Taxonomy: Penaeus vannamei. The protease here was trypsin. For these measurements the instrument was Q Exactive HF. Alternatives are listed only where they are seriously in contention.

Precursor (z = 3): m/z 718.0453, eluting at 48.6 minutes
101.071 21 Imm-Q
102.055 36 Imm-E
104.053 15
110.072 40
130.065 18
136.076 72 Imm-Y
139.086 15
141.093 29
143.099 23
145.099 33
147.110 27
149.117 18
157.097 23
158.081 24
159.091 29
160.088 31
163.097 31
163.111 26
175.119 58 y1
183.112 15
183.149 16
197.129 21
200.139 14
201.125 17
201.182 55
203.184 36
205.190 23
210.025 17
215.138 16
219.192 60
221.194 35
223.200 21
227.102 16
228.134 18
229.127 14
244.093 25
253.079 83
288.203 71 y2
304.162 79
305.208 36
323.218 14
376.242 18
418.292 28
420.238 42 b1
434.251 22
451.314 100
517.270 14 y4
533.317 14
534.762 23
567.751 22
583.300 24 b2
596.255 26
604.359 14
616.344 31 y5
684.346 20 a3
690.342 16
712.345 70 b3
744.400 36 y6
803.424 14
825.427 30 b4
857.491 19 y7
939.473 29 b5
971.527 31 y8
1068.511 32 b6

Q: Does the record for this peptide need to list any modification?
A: Yes. The peptide carries the following: an iTRAQ 8-plex tag on the N-terminus.

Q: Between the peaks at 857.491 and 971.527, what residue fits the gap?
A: gap=114.036; residue=asparagine (N); residue mass=114.043

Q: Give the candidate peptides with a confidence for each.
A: (itraq8)-DYEINELNIQVNDLR [0.99]